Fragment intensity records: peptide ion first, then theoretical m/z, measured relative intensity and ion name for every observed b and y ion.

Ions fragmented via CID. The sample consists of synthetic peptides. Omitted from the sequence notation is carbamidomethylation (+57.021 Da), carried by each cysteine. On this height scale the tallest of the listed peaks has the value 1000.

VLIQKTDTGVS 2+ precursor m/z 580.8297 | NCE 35
<peaks>
mz=205.1183 | abundance=10 | assignment=y2
mz=213.1598 | abundance=230 | assignment=b2
mz=326.2438 | abundance=130 | assignment=b3
mz=363.1874 | abundance=30 | assignment=y4
mz=450.2635 | abundance=10 | assignment=b8(2+)
mz=454.3024 | abundance=150 | assignment=b4
mz=474.7535 | abundance=710 | assignment=y9(2+)
mz=478.7742 | abundance=170 | assignment=b9(2+)
mz=528.3084 | abundance=1000 | assignment=b10(2+)
mz=531.2955 | abundance=30 | assignment=y10(2+)
mz=582.3973 | abundance=30 | assignment=b5
mz=683.4450 | abundance=40 | assignment=b6
mz=707.3570 | abundance=250 | assignment=y7
mz=798.4720 | abundance=80 | assignment=b7
mz=835.4156 | abundance=370 | assignment=y8
mz=899.5197 | abundance=70 | assignment=b8
mz=948.4996 | abundance=450 | assignment=y9
mz=956.5411 | abundance=320 | assignment=b9
mz=1055.6095 | abundance=50 | assignment=b10
mz=1061.5837 | abundance=10 | assignment=y10
</peaks>

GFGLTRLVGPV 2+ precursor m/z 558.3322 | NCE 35
<peaks>
mz=205.0972 | abundance=40 | assignment=b2
mz=215.1390 | abundance=180 | assignment=y2
mz=262.1186 | abundance=80 | assignment=b3
mz=272.1605 | abundance=530 | assignment=y3
mz=371.2289 | abundance=80 | assignment=y4
mz=375.2027 | abundance=60 | assignment=b4
mz=427.7766 | abundance=20 | assignment=y8(2+)
mz=456.2873 | abundance=90 | assignment=y9(2+)
mz=476.2504 | abundance=40 | assignment=b5
mz=484.3130 | abundance=40 | assignment=y5
mz=499.7927 | abundance=100 | assignment=b10(2+)
mz=529.8215 | abundance=20 | assignment=y10(2+)
mz=632.3515 | abundance=50 | assignment=b6
mz=640.4141 | abundance=130 | assignment=y6
mz=741.4617 | abundance=340 | assignment=y7
mz=745.4355 | abundance=160 | assignment=b7
mz=844.5040 | abundance=1000 | assignment=b8
mz=854.5458 | abundance=20 | assignment=y8
mz=901.5254 | abundance=180 | assignment=b9
mz=911.5673 | abundance=120 | assignment=y9
</peaks>

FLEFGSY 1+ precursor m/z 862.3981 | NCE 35
<peaks>
mz=261.1598 | abundance=60 | assignment=b2
mz=269.1132 | abundance=40 | assignment=y2
mz=326.1347 | abundance=20 | assignment=y3
mz=390.2024 | abundance=230 | assignment=b3
mz=473.2031 | abundance=370 | assignment=y4
mz=537.2708 | abundance=250 | assignment=b4
mz=594.2922 | abundance=220 | assignment=b5
mz=602.2457 | abundance=170 | assignment=y5
mz=681.3243 | abundance=1000 | assignment=b6
mz=715.3297 | abundance=20 | assignment=y6
</peaks>

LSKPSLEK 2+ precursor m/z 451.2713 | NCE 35
<peaks>
mz=147.1128 | abundance=50 | assignment=y1
mz=201.1234 | abundance=80 | assignment=b2
mz=213.6392 | abundance=20 | assignment=b4(2+)
mz=276.1554 | abundance=30 | assignment=y2
mz=329.2183 | abundance=40 | assignment=b3
mz=351.2133 | abundance=420 | assignment=y6(2+)
mz=389.2395 | abundance=20 | assignment=y3
mz=394.7292 | abundance=400 | assignment=y7(2+)
mz=476.2715 | abundance=30 | assignment=y4
mz=573.3243 | abundance=1000 | assignment=y5
mz=626.3872 | abundance=30 | assignment=b6
mz=701.4192 | abundance=270 | assignment=y6
mz=755.4298 | abundance=110 | assignment=b7
mz=788.4512 | abundance=150 | assignment=y7
</peaks>

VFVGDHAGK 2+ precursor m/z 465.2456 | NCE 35
<peaks>
mz=147.1128 | abundance=30 | assignment=y1
mz=204.1343 | abundance=20 | assignment=y2
mz=247.1441 | abundance=500 | assignment=b2
mz=275.1714 | abundance=30 | assignment=y3
mz=292.6430 | abundance=10 | assignment=y6(2+)
mz=342.1772 | abundance=200 | assignment=y7(2+)
mz=346.2125 | abundance=80 | assignment=b3
mz=392.1928 | abundance=20 | assignment=b8(2+)
mz=403.2340 | abundance=20 | assignment=b4
mz=412.2303 | abundance=70 | assignment=y4
mz=415.7114 | abundance=300 | assignment=y8(2+)
mz=518.2609 | abundance=30 | assignment=b5
mz=527.2573 | abundance=90 | assignment=y5
mz=584.2787 | abundance=450 | assignment=y6
mz=655.3198 | abundance=30 | assignment=b6
mz=683.3471 | abundance=1000 | assignment=y7
mz=726.3569 | abundance=50 | assignment=b7
mz=783.3784 | abundance=30 | assignment=b8
mz=830.4155 | abundance=50 | assignment=y8
</peaks>

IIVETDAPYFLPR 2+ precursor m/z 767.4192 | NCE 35
<peaks>
mz=227.1754 | abundance=50 | assignment=b2
mz=272.1717 | abundance=200 | assignment=y2
mz=326.2438 | abundance=70 | assignment=b3
mz=385.2558 | abundance=260 | assignment=y3
mz=455.2864 | abundance=70 | assignment=b4
mz=532.3242 | abundance=80 | assignment=y4
mz=540.2797 | abundance=20 | assignment=y9(2+)
mz=556.3341 | abundance=60 | assignment=b5
mz=654.3351 | abundance=280 | assignment=y11(2+)
mz=671.3610 | abundance=200 | assignment=b6
mz=695.3875 | abundance=30 | assignment=y5
mz=710.8772 | abundance=20 | assignment=y12(2+)
mz=742.3981 | abundance=410 | assignment=b7
mz=792.4403 | abundance=1000 | assignment=y6
mz=839.4509 | abundance=10 | assignment=b8
mz=863.4774 | abundance=380 | assignment=y7
mz=978.5043 | abundance=320 | assignment=y8
mz=1002.5142 | abundance=40 | assignment=b9
mz=1079.5520 | abundance=370 | assignment=y9
mz=1149.5826 | abundance=200 | assignment=b10
mz=1208.5946 | abundance=240 | assignment=y10
mz=1262.6667 | abundance=210 | assignment=b11
mz=1307.6631 | abundance=250 | assignment=y11
</peaks>

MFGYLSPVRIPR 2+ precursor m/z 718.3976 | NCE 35
<peaks>
mz=272.1717 | abundance=545 | assignment=y2
mz=279.1162 | abundance=424 | assignment=b2
mz=336.1376 | abundance=1000 | assignment=b3
mz=369.2427 | abundance=424 | assignment=y6(2+)
mz=385.2558 | abundance=424 | assignment=y3
mz=412.7587 | abundance=121 | assignment=y7(2+)
mz=469.3007 | abundance=121 | assignment=y8(2+)
mz=499.2010 | abundance=242 | assignment=b4
mz=526.2733 | abundance=61 | assignment=b9(2+)
mz=541.3569 | abundance=212 | assignment=y4
mz=550.8324 | abundance=242 | assignment=y9(2+)
mz=579.3431 | abundance=485 | assignment=y10(2+)
mz=582.8154 | abundance=121 | assignment=b10(2+)
mz=612.2850 | abundance=151 | assignment=b5
mz=631.3417 | abundance=91 | assignment=b11(2+)
mz=640.4253 | abundance=242 | assignment=y5
mz=652.8773 | abundance=333 | assignment=y11(2+)
mz=699.3171 | abundance=121 | assignment=b6
mz=737.4781 | abundance=576 | assignment=y6
mz=796.3698 | abundance=91 | assignment=b7
mz=824.5101 | abundance=636 | assignment=y7
mz=895.4382 | abundance=212 | assignment=b8
mz=937.5942 | abundance=303 | assignment=y8
mz=1051.5393 | abundance=667 | assignment=b9
mz=1100.6575 | abundance=61 | assignment=y9
mz=1157.6790 | abundance=182 | assignment=y10
mz=1164.6234 | abundance=697 | assignment=b10
mz=1261.6761 | abundance=424 | assignment=b11
</peaks>

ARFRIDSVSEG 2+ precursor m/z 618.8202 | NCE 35
<peaks>
mz=228.1455 | abundance=20 | assignment=b2
mz=292.1139 | abundance=40 | assignment=y3
mz=322.7032 | abundance=10 | assignment=b5(2+)
mz=375.2139 | abundance=10 | assignment=b3
mz=380.2166 | abundance=1000 | assignment=b6(2+)
mz=423.7327 | abundance=60 | assignment=b7(2+)
mz=473.2669 | abundance=50 | assignment=b8(2+)
mz=478.2144 | abundance=20 | assignment=y5
mz=516.7829 | abundance=80 | assignment=b9(2+)
mz=531.3150 | abundance=30 | assignment=b4
mz=581.3042 | abundance=260 | assignment=b10(2+)
mz=583.3016 | abundance=30 | assignment=y10(2+)
mz=593.2413 | abundance=10 | assignment=y6
mz=759.4260 | abundance=60 | assignment=b6
mz=1009.4949 | abundance=50 | assignment=y9
mz=1032.5585 | abundance=20 | assignment=b9
</peaks>

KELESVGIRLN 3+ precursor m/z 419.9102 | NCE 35
<peaks>
mz=133.0608 | abundance=40 | assignment=y1
mz=186.1181 | abundance=10 | assignment=b3(2+)
mz=201.6266 | abundance=10 | assignment=y3(2+)
mz=246.1448 | abundance=50 | assignment=y2
mz=258.1448 | abundance=60 | assignment=b2
mz=286.6794 | abundance=600 | assignment=y5(2+)
mz=294.1554 | abundance=10 | assignment=b5(2+)
mz=336.2136 | abundance=90 | assignment=y6(2+)
mz=343.6896 | abundance=270 | assignment=b6(2+)
mz=371.2289 | abundance=40 | assignment=b3
mz=372.2003 | abundance=160 | assignment=b7(2+)
mz=379.7296 | abundance=60 | assignment=y7(2+)
mz=402.2459 | abundance=480 | assignment=y3
mz=428.7424 | abundance=90 | assignment=b8(2+)
mz=444.2509 | abundance=20 | assignment=y8(2+)
mz=500.2715 | abundance=80 | assignment=b4
mz=506.7929 | abundance=220 | assignment=b9(2+)
mz=515.3300 | abundance=270 | assignment=y4
mz=563.3350 | abundance=110 | assignment=b10(2+)
mz=565.3142 | abundance=60 | assignment=y10(2+)
mz=572.3515 | abundance=1000 | assignment=y5
mz=587.3035 | abundance=250 | assignment=b5
mz=671.4199 | abundance=10 | assignment=y6
mz=686.3719 | abundance=260 | assignment=b6
mz=743.3934 | abundance=50 | assignment=b7
mz=758.4519 | abundance=10 | assignment=y7
</peaks>

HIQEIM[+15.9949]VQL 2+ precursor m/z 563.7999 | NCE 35
<peaks>
mz=260.1605 | abundance=160 | assignment=y2
mz=359.2289 | abundance=110 | assignment=y3
mz=379.2088 | abundance=20 | assignment=b3
mz=384.6891 | abundance=300 | assignment=b6(2+)
mz=434.2233 | abundance=840 | assignment=b7(2+)
mz=498.2526 | abundance=1000 | assignment=b8(2+)
mz=506.2643 | abundance=190 | assignment=y4
mz=508.2514 | abundance=70 | assignment=b4
mz=619.3484 | abundance=40 | assignment=y5
mz=621.3355 | abundance=380 | assignment=b5
mz=748.3909 | abundance=10 | assignment=y6
mz=768.3709 | abundance=660 | assignment=b6
mz=867.4393 | abundance=440 | assignment=b7
mz=995.4979 | abundance=70 | assignment=b8
</peaks>

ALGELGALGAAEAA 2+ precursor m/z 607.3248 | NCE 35
<peaks>
mz=242.1499 | abundance=43 | assignment=b3
mz=290.1347 | abundance=87 | assignment=y3
mz=361.1718 | abundance=217 | assignment=y4
mz=371.1925 | abundance=261 | assignment=b4
mz=432.2089 | abundance=217 | assignment=y5
mz=484.2766 | abundance=348 | assignment=b5
mz=489.2303 | abundance=609 | assignment=y6
mz=541.2980 | abundance=261 | assignment=b6
mz=612.3351 | abundance=87 | assignment=b7
mz=673.3515 | abundance=87 | assignment=y8
mz=725.4192 | abundance=826 | assignment=b8
mz=730.3730 | abundance=478 | assignment=y9
mz=782.4407 | abundance=304 | assignment=b9
mz=843.4570 | abundance=348 | assignment=y10
mz=853.4778 | abundance=565 | assignment=b10
mz=924.5149 | abundance=391 | assignment=b11
mz=972.4996 | abundance=261 | assignment=y11
mz=1029.5211 | abundance=43 | assignment=y12
mz=1053.5575 | abundance=1000 | assignment=b12
mz=1124.5946 | abundance=87 | assignment=b13
</peaks>

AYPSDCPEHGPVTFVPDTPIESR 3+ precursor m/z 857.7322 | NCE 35
<peaks>
mz=457.7325 | abundance=90 | assignment=y8(2+)
mz=507.2667 | abundance=20 | assignment=y9(2+)
mz=601.3304 | abundance=30 | assignment=y5
mz=655.7772 | abundance=10 | assignment=b12(2+)
mz=694.2501 | abundance=10 | assignment=b6
mz=702.3781 | abundance=50 | assignment=y6
mz=706.3010 | abundance=30 | assignment=b13(2+)
mz=779.8352 | abundance=840 | assignment=b14(2+)
mz=817.4050 | abundance=40 | assignment=y7
mz=826.4255 | abundance=20 | assignment=y15(2+)
mz=829.3694 | abundance=1000 | assignment=b15(2+)
mz=877.8958 | abundance=10 | assignment=b16(2+)
mz=914.4578 | abundance=840 | assignment=y8
mz=939.4733 | abundance=20 | assignment=y17(2+)
mz=1013.5262 | abundance=70 | assignment=y9
mz=1019.4886 | abundance=30 | assignment=y18(2+)
mz=1077.0021 | abundance=30 | assignment=y19(2+)
mz=1120.5181 | abundance=20 | assignment=y20(2+)
mz=1160.5946 | abundance=30 | assignment=y10
mz=1169.0444 | abundance=210 | assignment=y21(2+)
mz=1261.6423 | abundance=10 | assignment=y11
mz=1310.5470 | abundance=10 | assignment=b12
mz=1657.7316 | abundance=40 | assignment=b15
</peaks>

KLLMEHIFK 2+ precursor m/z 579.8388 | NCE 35
<peaks>
mz=242.1863 | abundance=130 | assignment=b2
mz=243.6591 | abundance=29 | assignment=b4(2+)
mz=294.1812 | abundance=261 | assignment=y2
mz=308.1804 | abundance=29 | assignment=b5(2+)
mz=337.1870 | abundance=87 | assignment=y5(2+)
mz=355.2704 | abundance=72 | assignment=b3
mz=376.7098 | abundance=43 | assignment=b6(2+)
mz=402.7073 | abundance=29 | assignment=y6(2+)
mz=407.2653 | abundance=72 | assignment=y3
mz=433.2519 | abundance=130 | assignment=b7(2+)
mz=459.2493 | abundance=58 | assignment=y7(2+)
mz=486.3109 | abundance=116 | assignment=b4
mz=506.7860 | abundance=232 | assignment=b8(2+)
mz=515.7913 | abundance=435 | assignment=y8(2+)
mz=544.3242 | abundance=246 | assignment=y4
mz=615.3535 | abundance=130 | assignment=b5
mz=673.3668 | abundance=246 | assignment=y5
mz=752.4124 | abundance=174 | assignment=b6
mz=804.4073 | abundance=435 | assignment=y6
mz=865.4964 | abundance=478 | assignment=b7
mz=917.4913 | abundance=1000 | assignment=y7
mz=1012.5648 | abundance=420 | assignment=b8
mz=1030.5754 | abundance=812 | assignment=y8
</peaks>